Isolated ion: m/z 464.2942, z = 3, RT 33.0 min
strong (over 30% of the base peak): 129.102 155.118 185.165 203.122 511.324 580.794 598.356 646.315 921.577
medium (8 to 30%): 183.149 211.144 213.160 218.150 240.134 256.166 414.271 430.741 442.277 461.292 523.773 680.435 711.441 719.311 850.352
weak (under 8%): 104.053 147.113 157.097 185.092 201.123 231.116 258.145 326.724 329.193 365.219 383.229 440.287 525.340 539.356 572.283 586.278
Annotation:
y(1) 147.11
y(2) 218.15
y(4) 414.27
y(5) 511.32
y(5)++ 256.17
y(6) 598.36
y(7) 711.44
y(9) 921.58
y(9)++ 461.29
y(10)++ 525.34
b(2) 213.16
b(6) 680.44
y(1)-H2O 129.10
y(2)-NH3 201.12
a(2) 185.17
int(SP-CO) 157.10
int(PI-CO) 183.15
int(SP) 185.09
int(PI) 211.14
int(EK-H2O) 240.13
int(EK) 258.15
int(PPVA) 365.22
Proposed sequence: LVEKPILSPPVAK
Match confidence: 99%
Matched intensity: 57%; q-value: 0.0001; From protein: Ribonuclease E (rne, P72656); Protein positions: 431-443; Species: Synechocystis sp.; Stretches of unproven order: L1-V2, P5-I6, P10-V11

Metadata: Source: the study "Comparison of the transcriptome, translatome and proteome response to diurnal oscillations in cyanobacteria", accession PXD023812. The sample is from Synechocystis sp. PCC 6803 substr. GT-I. Recorded for this sample: strain: PCC 6803 substrain GT-I; material: cells; medium: BG-11; setting: turbidostat photobioreactor, artificial day-night light regime, 7% CO2. Proteins were cut into peptides with trypsin. These are HCD spectra acquired on Q Exactive HF.